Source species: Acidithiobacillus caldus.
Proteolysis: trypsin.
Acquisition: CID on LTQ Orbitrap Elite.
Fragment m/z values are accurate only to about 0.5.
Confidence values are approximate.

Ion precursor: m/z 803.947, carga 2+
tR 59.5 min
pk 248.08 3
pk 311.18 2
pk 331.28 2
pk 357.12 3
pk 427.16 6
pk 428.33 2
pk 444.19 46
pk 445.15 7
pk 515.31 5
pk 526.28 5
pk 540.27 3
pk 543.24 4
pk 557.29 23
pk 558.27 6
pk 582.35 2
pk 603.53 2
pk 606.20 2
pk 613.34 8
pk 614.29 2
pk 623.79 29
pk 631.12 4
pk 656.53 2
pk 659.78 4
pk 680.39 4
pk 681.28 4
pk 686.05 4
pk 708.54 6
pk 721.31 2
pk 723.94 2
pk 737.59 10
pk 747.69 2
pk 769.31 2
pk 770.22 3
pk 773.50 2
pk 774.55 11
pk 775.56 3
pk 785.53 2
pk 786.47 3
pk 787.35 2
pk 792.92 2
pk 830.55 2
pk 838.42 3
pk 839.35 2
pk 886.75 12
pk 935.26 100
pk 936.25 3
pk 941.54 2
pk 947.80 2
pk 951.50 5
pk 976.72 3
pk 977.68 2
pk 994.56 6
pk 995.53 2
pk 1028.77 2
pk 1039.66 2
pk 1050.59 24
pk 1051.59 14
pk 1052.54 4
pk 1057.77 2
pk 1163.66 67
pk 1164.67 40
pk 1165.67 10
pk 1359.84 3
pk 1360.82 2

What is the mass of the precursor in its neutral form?
The expression (m/z − 1.00728) × 2 evaluates to 1605.879 Da.

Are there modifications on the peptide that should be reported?
None to report.

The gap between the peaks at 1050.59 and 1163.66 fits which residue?
A gap of 113.07 fits leucine or isoleucine (L/I), residue mass 113.08.

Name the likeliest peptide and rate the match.
VDELRPQLVLPVND
Posterior probability: 99%

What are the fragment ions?
248.08 → y2
444.19 → y4
557.29 → y5
994.56 → y9
613.34 → b5
838.42 → b7
951.50 → b8
1050.59 → b9
1163.66 → b10
1359.84 → b12
737.59 → b13²⁺
427.16 → y4-NH3
540.27 → y5-NH3
623.79 → y11-H2O²⁺ or y11-NH3²⁺
428.33 → y4-NH3+i
445.15 → y4+i
558.27 → y5+i
614.29 → b5+i
839.35 → b7+i
995.53 → y9+i
1051.59 → b9+i
1164.67 → b10+i
1360.82 → b12+i

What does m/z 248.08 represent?
m/z 248.08 is labelled y2, which refers to the last 2 residues (ND), charge 1+.